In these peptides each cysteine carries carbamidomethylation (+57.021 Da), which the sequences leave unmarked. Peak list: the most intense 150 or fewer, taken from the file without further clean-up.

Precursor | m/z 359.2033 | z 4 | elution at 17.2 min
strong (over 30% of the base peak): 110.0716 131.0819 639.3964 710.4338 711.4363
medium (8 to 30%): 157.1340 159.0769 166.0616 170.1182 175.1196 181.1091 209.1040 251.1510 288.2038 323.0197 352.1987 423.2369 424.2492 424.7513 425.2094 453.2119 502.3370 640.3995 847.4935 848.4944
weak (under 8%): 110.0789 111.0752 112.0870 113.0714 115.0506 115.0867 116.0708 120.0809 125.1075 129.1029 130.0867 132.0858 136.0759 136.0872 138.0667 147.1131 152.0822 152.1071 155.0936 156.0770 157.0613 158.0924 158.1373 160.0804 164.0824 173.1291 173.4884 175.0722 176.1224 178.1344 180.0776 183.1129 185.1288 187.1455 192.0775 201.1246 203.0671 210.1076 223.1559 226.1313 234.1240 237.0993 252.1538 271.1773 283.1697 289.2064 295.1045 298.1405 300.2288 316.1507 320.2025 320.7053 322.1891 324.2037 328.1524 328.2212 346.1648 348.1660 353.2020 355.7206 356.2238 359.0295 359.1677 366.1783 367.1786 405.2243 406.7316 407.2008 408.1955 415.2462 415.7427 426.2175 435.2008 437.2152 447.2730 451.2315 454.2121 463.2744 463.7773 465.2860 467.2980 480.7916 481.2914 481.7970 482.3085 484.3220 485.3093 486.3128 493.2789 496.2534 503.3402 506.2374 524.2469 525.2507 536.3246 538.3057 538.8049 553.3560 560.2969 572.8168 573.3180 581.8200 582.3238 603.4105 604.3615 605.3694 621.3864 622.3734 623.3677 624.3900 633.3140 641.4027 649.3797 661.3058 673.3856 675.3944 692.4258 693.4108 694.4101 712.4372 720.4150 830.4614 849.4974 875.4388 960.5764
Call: SALSDLHAHK(+86.04)LR
Match confidence: 0.90
PTMs: hydroxyisobutyrylation on K10
Calculated mass: 1432.7787 Da
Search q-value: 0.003
Neutral mass: 1432.784 Da
Peptide ends: one end was not made by the enzyme
Order not shown by the fragments: S1-A2
Explained peaks: 175.12 y(1); 288.20 y(2); 502.34 y(3); 639.40 y(4); 320.20 y(4)^2; 710.43 y(5); 355.72 y(5)^2; 847.49 y(6); 424.25 y(6)^2; 283.17 y(6)^3; 960.58 y(7); 480.79 y(7)^2; 538.31 y(8)^2; 581.82 y(9)^2; 159.08 b(2); 158.09 y(1)-NH3; 271.18 y(2)-NH3; 484.32 y(3)-H2O; 485.31 y(3)-NH3; 621.39 y(4)-H2O; 622.37 y(4)-NH3; 693.41 y(5)-NH3; 830.46 y(6)-NH3; 572.82 y(9)-H2O^2; 131.08 a(2); 157.13 int AL-CO; 173.13 int LS-CO; 175.07 int SD-CO; 181.11 int HA-CO; 183.11 int LS-H2O; 185.13 int AL; 201.12 int LS; 203.07 int SD; 209.10 int HA; 223.16 int LH-CO; 251.15 int LH; 298.14 int LSD-H2O; 316.15 int LSD; 322.19 int LHA; 324.20 int HK(+86.04)-CO; 346.16 int HAH; 352.20 int HK(+86.04); 366.18 int DLH; 423.24 int AHK(+86.04); 437.22 int DLHA; 453.21 int SDLH; 465.29 int HK(+86.04)L; 536.32 int AHK(+86.04)L; 560.30 int HAHK(+86.04); 110.07 H immonium; 112.09 R-NH3 immonium; 111.08 H immonium iso1; 132.09 a(2) iso1; 158.14 int AL-CO iso1; 160.08 b(2) iso1; 176.12 y(1) iso1; 210.11 int HA iso1; 252.15 int LH iso1; 289.21 y(2) iso1; 320.71 y(4)^2 iso1; 353.20 int HK(+86.04) iso1; 356.22 y(5)^2 iso1; 367.18 int DLH iso1; 424.75 y(6)^2 iso1; 454.21 int SDLH iso1; 481.29 y(7)^2 iso1; 481.80 y(7)^2 iso2; 486.31 y(3)-NH3 iso1; 503.34 y(3) iso1; 538.80 y(8)^2 iso1; 582.32 y(9)^2 iso1; 640.40 y(4) iso1; 641.40 y(4) iso2; 694.41 y(5)-NH3 iso1; 711.44 y(5) iso1; 712.44 y(5) iso2; 848.49 y(6) iso1; 849.50 y(6) iso2

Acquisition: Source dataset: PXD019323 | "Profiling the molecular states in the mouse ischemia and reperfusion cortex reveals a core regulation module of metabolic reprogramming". Organism of origin: Mus musculus. Digestion of the proteins employed trypsin. Fragmentation: HCD; instrument: Q Exactive Plus.